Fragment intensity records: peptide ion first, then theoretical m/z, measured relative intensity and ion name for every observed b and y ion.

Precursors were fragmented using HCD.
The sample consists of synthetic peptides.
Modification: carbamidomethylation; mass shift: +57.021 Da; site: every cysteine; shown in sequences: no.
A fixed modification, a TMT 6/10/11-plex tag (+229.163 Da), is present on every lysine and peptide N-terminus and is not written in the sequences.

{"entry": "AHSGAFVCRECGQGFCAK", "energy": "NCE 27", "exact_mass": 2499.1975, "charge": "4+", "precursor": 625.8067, "ms2": [[263.153, 3, "b3(2+)"], [291.664, 8, "b4(2+)"], [304.175, 36, "y3(2+)"], [327.182, 24, "b5(2+)"], [376.276, 51, "y1"], [377.710, 9, "y4(2+)"], [400.716, 29, "b6(2+)"], [438.266, 9, "b2"], [447.313, 86, "y2"], [450.250, 16, "b7(2+)"], [521.245, 4, "b12(3+)"], [563.931, 24, "b13(3+)"], [582.938, 59, "b14(3+)"], [607.344, 100, "y3"], [631.961, 8, "b15(3+)"], [653.357, 8, "b5"], [672.838, 4, "b10(2+)"], [752.853, 12, "b11(2+)"], [754.412, 8, "y4"], [781.364, 19, "b12(2+)"], [801.363, 19, "y11(2+)"], [811.433, 16, "y5"], [845.393, 37, "b13(2+)"], [850.897, 10, "y12(2+)"], [873.904, 71, "b14(2+)"], [947.438, 36, "b15(2+)"]]}

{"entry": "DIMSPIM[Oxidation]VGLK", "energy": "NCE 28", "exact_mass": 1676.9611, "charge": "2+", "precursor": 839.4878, "ms2": [[345.197, 88, "b1"], [376.276, 59, "y1"], [458.281, 73, "b2"], [489.360, 15, "y2"], [501.815, 3, "y7(2+)"], [545.331, 1, "y8(2+)"], [546.381, 73, "y3"], [589.322, 80, "b3"], [645.450, 36, "y4"], [676.354, 100, "b4"], [773.406, 6, "b5"], [792.485, 14, "y5"], [886.491, 35, "b6"], [905.569, 3, "y6"], [1002.622, 25, "y7"], [1033.526, 11, "b7"], [1089.654, 17, "y8"], [1132.594, 8, "b8"], [1189.616, 6, "b9"], [1220.694, 10, "y9"], [1302.700, 7, "b10"], [1333.778, 6, "y10"]]}

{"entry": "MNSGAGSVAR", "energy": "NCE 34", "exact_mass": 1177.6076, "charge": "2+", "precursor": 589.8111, "ms2": [[175.119, 100, "y1"], [246.156, 10, "y2"], [345.224, 4, "y3"], [361.211, 34, "b1"], [432.257, 2, "y4"], [475.254, 18, "b2"], [489.278, 7, "y5"], [560.315, 4, "y6"], [562.286, 12, "b3"], [617.337, 18, "y7"], [619.307, 17, "b4"], [690.344, 18, "b5"], [704.369, 21, "y8"], [747.366, 21, "b6"], [818.411, 48, "y9"], [834.398, 58, "b7"], [933.466, 36, "b8"], [1004.503, 34, "b9"]]}

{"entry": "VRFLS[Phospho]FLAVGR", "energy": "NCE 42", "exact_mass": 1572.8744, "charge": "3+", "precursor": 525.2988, "ms2": [[175.119, 51, "y1"], [232.140, 20, "y2"], [243.174, 71, "b2(2+)"], [316.708, 14, "b3(2+)"], [329.239, 15, "b1"], [331.209, 31, "y3"], [373.250, 12, "b4(2+)"], [402.246, 100, "y4"], [485.340, 5, "b2"], [515.330, 60, "y5"], [632.408, 4, "b3"], [662.398, 31, "y6"]]}

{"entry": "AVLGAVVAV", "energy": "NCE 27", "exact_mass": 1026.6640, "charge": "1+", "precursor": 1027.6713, "ms2": [[301.207, 9, "b1"], [400.276, 23, "b2"], [513.360, 31, "b3"], [570.381, 17, "b4"], [628.403, 2, "y7"], [641.418, 53, "b5"], [727.471, 2, "y8"], [740.487, 100, "b6"], [839.555, 100, "b7"], [910.592, 61, "b8"]]}

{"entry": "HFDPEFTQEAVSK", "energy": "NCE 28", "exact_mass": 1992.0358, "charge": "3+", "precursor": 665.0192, "ms2": [[281.692, 1, "y3(2+)"], [315.166, 2, "b3(2+)"], [363.692, 2, "b4(2+)"], [367.229, 4, "b1"], [376.276, 26, "y1"], [428.214, 22, "b5(2+)"], [445.761, 2, "y6(2+)"], [463.308, 100, "y2"], [501.748, 18, "b6(2+)"], [514.298, 4, "b2"], [552.272, 13, "b7(2+)"], [562.376, 54, "y3"], [616.301, 17, "b8(2+)"], [629.324, 36, "b3"], [633.413, 47, "y4"], [680.822, 55, "b9(2+)"], [682.867, 1, "y10(2+)"], [716.341, 28, "b10(2+)"], [762.456, 24, "y5"], [765.875, 1, "b11(2+)"], [855.420, 19, "b5"], [890.514, 6, "y6"], [991.562, 3, "y7"], [1002.488, 16, "b6"], [1103.536, 8, "b7"], [1231.594, 1, "b8"]]}

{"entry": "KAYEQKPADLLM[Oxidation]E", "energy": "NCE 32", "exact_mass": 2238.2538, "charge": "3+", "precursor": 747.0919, "ms2": [[148.060, 13, "y1"], [294.218, 6, "b1(2+)"], [295.096, 55, "y2"], [329.736, 10, "b2(2+)"], [408.180, 10, "y3"], [411.268, 13, "b3(2+)"], [475.789, 23, "b4(2+)"], [539.818, 13, "b5(2+)"], [587.428, 10, "b1"], [658.465, 6, "b2"], [718.447, 68, "b6(2+)"], [802.492, 10, "b8(2+)"], [804.381, 6, "y7"], [860.006, 100, "b9(2+)"], [916.548, 52, "b10(2+)"], [950.571, 6, "b4"], [973.090, 32, "b11(2+)"], [1078.630, 6, "b5"]]}

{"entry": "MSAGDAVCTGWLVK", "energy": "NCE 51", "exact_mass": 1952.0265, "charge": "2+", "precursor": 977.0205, "ms2": [[361.211, 44, "b1"], [376.276, 22, "y1"], [448.243, 31, "b2"], [475.344, 8, "y2"], [519.280, 14, "b3"], [576.301, 11, "b4"], [588.428, 3, "y3"], [691.328, 100, "b5"], [762.365, 23, "b6"], [861.434, 6, "b7"], [1021.464, 2, "b8"]]}

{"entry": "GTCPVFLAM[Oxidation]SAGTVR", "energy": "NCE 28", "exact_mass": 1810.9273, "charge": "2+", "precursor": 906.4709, "ms2": [[175.119, 59, "y1"], [274.187, 14, "y2"], [287.192, 31, "b1"], [375.235, 3, "y3"], [388.239, 43, "b2"], [432.257, 10, "y4"], [503.294, 37, "y5"], [548.270, 100, "b3"], [590.326, 25, "y6"], [645.323, 13, "b4"], [737.361, 4, "y7"], [744.391, 84, "b5"], [808.398, 9, "y8"], [891.460, 69, "b6"], [921.482, 10, "y9"], [1004.544, 87, "b7"], [1068.551, 11, "y10"], [1075.581, 43, "b8"], [1167.619, 4, "y11"], [1222.616, 4, "b9"], [1264.672, 23, "y12"], [1309.648, 4, "b10"], [1380.685, 3, "b11"], [1424.703, 7, "y13"], [1525.750, 3, "y14"], [1538.754, 2, "b13"], [1637.823, 4, "b14"]]}

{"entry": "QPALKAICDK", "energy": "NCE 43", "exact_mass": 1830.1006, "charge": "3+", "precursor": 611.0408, "ms2": [[358.229, 100, "b1"], [376.276, 67, "y1"], [455.282, 5, "b2"], [491.303, 10, "y2"], [498.834, 12, "b5(2+)"], [526.319, 15, "b3"], [534.352, 13, "b6(2+)"], [590.895, 3, "b7(2+)"], [596.860, 7, "y6(2+)"], [651.333, 30, "y3"], [653.402, 6, "y7(2+)"], [670.910, 2, "b8(2+)"], [688.920, 4, "y8(2+)"], [728.423, 8, "b9(2+)"], [737.447, 49, "y9(2+)"], [764.417, 14, "y4"], [835.455, 19, "y5"], [996.661, 2, "b5"], [1192.712, 1, "y6"], [1376.834, 1, "y8"]]}

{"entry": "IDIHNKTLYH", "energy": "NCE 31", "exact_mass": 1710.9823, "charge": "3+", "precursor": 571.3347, "ms2": [[156.077, 100, "y1"], [319.140, 33, "y2"], [343.254, 4, "b1"], [354.716, 5, "b4(2+)"], [411.737, 5, "b5(2+)"], [432.224, 4, "y3"], [458.281, 43, "b2"], [502.790, 9, "y6(2+)"], [533.272, 4, "y4"], [590.366, 14, "b6(2+)"], [627.861, 14, "y8(2+)"], [640.890, 23, "b7(2+)"], [685.375, 3, "y9(2+)"], [697.432, 55, "b8(2+)"], [708.424, 6, "b4"], [778.964, 59, "b9(2+)"], [1004.573, 3, "y6"]]}

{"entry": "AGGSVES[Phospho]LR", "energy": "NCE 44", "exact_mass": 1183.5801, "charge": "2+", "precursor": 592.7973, "ms2": [[175.119, 100, "y1"], [288.203, 30, "y2"], [301.207, 23, "b1"], [358.229, 14, "b2"], [415.250, 18, "b3"], [502.282, 79, "b4"], [601.351, 41, "b5"], [730.393, 14, "b6"]]}